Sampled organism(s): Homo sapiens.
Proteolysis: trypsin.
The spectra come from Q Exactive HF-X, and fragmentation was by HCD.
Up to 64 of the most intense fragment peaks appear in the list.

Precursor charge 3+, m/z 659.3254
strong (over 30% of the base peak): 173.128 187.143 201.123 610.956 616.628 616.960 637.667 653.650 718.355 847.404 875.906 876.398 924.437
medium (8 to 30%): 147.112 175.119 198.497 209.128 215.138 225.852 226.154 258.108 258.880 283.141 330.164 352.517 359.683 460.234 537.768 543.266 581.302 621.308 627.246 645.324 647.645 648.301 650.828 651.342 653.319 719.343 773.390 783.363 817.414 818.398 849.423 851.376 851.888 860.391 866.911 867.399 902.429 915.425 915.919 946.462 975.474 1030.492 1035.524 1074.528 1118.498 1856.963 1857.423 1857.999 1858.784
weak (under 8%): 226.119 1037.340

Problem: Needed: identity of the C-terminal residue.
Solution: K (lysine).

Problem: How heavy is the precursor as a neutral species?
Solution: M = (m/z − 1.00728) × 3 = 1974.954 Da.

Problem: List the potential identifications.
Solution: KPGQSFQEQVEHYRDK
Chance of being right: 99%
Competing matches: none close

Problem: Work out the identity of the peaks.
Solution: y1+ at 147.11 | b2-NH3+ at 209.13 | b2+ at 226.15 | QE internal at 258.11 | PGQ internal at 283.14 | y5++ at 359.68 | y8++ at 537.77 | y4+ at 581.30 | y15+++ at 616.63 | y15+++ 13C at 616.96 | b6+ at 645.32 | p-H2O+++ at 653.32 | p-NH3+++ at 653.65 | y5+ at 718.36 | b7+ at 773.39 | y12++ at 783.36 | y6+ at 847.40 | y14-H2O++ at 866.91 | y14-NH3++ at 867.40 | y14++ at 875.91 | b8+ at 902.43 | b15++ at 915.43 | y15-NH3++ at 915.92 | y15++ at 924.44 | y7+ at 946.46 | b9+ at 1030.49 | y8+ at 1074.53